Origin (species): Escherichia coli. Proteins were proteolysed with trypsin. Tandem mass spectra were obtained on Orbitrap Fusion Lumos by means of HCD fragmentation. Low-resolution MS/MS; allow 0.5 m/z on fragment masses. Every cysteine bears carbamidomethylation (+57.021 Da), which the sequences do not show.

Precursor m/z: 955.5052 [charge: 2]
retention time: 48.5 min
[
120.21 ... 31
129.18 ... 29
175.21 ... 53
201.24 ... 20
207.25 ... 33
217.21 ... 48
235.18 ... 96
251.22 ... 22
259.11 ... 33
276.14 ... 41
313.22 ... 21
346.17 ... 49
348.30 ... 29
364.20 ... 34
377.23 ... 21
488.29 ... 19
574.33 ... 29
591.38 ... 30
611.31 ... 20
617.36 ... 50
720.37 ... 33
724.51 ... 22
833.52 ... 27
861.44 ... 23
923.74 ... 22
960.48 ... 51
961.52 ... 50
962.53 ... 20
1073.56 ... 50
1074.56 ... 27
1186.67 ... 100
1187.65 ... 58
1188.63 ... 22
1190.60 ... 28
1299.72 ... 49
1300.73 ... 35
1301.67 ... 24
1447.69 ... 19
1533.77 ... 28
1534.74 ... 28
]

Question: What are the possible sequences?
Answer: M[Oxidation]QTPHILIVEDELVTR (confidence 99%)

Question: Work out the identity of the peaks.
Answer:
y1+: 175.21
y2+: 276.14
y4+: 488.29
y5+: 617.36
y7+: 861.44
y8+: 960.48
y9+: 1073.56
y10+: 1186.67
y11+: 1299.72
y13+: 1533.77
b3+: 377.23
b5+: 611.31
b6+: 724.51
a1+: 120.21
b2-NH3+ or y2-NH3+: 259.11
y9+ isotope: 1074.56
y10+ isotope: 1187.65
y11+ isotope: 1300.73
y13+ isotope: 1534.74

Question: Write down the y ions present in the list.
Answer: y1, y2, y4, y5, y7, y8, y9, y10, y11 and y13.

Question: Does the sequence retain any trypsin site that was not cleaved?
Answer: Zero.

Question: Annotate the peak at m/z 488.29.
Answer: m/z 488.29 is due to y4+, that is, the last 4 residues (LVTR), charge 1+.

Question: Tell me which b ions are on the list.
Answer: b3, b5 and b6.